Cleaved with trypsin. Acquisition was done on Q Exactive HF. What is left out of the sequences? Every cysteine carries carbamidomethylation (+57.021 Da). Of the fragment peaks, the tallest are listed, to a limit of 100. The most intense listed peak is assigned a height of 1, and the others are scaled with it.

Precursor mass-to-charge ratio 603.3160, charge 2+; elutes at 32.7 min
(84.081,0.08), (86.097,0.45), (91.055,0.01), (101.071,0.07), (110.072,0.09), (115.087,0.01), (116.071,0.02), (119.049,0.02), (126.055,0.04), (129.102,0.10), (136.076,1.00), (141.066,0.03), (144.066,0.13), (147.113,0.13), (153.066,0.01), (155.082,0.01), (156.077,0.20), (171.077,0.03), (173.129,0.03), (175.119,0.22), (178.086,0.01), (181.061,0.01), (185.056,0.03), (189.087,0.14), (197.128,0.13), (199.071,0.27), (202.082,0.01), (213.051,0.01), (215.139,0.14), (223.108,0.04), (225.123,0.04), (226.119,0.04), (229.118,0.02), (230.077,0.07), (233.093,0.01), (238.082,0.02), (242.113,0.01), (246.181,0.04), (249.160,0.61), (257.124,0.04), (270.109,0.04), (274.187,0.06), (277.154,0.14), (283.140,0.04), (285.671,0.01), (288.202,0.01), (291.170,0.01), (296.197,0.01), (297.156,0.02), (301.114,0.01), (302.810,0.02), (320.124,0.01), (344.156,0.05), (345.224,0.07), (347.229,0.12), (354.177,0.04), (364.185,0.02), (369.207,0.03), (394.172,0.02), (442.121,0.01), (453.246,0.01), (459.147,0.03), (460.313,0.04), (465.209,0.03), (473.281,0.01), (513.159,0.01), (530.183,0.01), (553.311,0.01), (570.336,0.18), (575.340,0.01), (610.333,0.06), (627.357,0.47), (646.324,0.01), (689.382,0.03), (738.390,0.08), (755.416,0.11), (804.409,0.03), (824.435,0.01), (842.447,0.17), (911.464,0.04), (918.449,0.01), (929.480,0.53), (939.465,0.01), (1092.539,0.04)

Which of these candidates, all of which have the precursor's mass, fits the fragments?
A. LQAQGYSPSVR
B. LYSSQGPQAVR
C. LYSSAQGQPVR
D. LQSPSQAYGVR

B, LYSSQGPQAVR. b and y ions that find a matching peak: 3 for A, 13 for B, 8 for C and 3 for D.

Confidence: 99%
Identified fragments:
86.097,L/I immonium
101.071,Q immonium
136.076,Y immonium
155.082,int. GP
175.119,y1
226.119,int. PQ
249.160,a2
274.187,y2
277.154,b2
283.140,int. QGP
285.671,y5^2
297.156,int. PQA
345.224,y3
354.177,int. GPQA
364.185,b3
473.281,y4
553.311,y5-NH3
570.336,y5
610.333,y6-NH3
627.357,y6
738.390,y7-NH3
755.416,y7
824.435,y8-H2O
842.447,y8
911.464,y9-H2O
929.480,y9
1092.539,y10